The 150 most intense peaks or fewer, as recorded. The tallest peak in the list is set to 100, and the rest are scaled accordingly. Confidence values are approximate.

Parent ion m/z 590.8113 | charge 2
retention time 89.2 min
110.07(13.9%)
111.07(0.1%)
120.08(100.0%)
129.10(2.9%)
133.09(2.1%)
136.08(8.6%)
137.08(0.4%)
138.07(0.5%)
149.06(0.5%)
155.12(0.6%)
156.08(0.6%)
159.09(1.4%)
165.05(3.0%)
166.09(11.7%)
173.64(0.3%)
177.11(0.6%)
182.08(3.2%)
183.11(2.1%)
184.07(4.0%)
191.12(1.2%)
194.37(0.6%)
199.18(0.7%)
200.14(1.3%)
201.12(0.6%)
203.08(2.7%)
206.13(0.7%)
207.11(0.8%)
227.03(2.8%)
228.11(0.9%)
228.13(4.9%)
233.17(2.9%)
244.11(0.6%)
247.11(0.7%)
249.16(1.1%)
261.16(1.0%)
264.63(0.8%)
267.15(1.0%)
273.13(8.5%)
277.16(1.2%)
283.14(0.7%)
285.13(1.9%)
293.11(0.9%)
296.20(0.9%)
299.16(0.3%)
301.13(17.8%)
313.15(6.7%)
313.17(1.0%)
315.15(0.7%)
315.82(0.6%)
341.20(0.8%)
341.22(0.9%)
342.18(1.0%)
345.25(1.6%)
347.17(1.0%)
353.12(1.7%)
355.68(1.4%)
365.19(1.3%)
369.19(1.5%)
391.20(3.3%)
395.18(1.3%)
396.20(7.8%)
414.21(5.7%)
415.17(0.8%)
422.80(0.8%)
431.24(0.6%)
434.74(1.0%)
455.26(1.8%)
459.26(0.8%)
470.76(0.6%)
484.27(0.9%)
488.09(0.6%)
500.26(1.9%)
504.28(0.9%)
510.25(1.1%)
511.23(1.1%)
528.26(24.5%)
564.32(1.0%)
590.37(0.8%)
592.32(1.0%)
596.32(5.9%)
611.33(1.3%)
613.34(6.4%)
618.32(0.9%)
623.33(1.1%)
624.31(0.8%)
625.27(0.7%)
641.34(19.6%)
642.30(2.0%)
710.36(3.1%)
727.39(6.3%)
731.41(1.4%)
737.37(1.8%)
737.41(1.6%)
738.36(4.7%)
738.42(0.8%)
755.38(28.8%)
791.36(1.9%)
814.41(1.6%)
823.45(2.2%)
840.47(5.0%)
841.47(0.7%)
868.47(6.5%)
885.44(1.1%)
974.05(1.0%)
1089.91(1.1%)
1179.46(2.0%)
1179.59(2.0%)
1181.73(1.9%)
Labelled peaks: 166.09 (y1+ +F); 313.15 (y2+ +F); 301.13 (b2+ +HY); 414.21 (b3+ +L); 528.26 (b4+ +N); 264.63 (b4++); 641.34 (b5+ +L); 755.38 (b6+ +N); 868.47 (b7+ +L); 434.74 (b7++); 396.20 (b3-H2O+); 510.25 (b4-H2O+); 511.23 (b4-NH3+); 623.33 (b5-H2O+); 624.31 (b5-NH3+); 737.37 (b6-H2O+); 738.36 (b6-NH3+); 369.19 (b6-H2O++); 273.13 (a2+); 500.26 (a4+); 613.34 (a5+); 727.39 (a6+); 840.47 (a7+); 200.14 (LN-CO internal); 228.13 (LN internal); 233.17 (LF-CO internal); 249.16 (YL-CO internal); 261.16 (LF internal); 277.16 (YL internal); 341.22 (LNL internal); 342.18 (NLN internal); 391.20 (YLN internal); 455.26 (LNLN internal); 504.28 (YLNL internal); 110.07 (Imm-H); 120.08 (Imm-F); 136.08 (Imm-Y); 111.07 (Imm-H isotope); 137.08 (Imm-Y isotope); 841.47 (a7+ isotope)
Candidate sequences:
#1 HYLNLNLFF	almost certain
PTMs: none; Theoretical neutral mass: 1179.6077 Da; Mass error: +0.3 ppm; Backbone bonds with an ion: 7 of 8; Source protein: Dedicator of cytokinesis protein 8 (DOCK8, Q8NF50); Species: Homo sapiens; Observed mass: 1179.608 Da; Residues the ladder does not order: H1-Y2

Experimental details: Taxon: Homo sapiens. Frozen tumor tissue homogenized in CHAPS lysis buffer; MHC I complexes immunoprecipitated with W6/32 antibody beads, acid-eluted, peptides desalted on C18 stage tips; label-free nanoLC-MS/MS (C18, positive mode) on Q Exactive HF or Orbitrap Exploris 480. Recorded for this sample: material: lung tumor tissue; clinical group: non-small cell lung carcinoma; extract: MHC class I immunoprecipitation (W6/32), eluted peptides. No protease was used to prepare these peptides.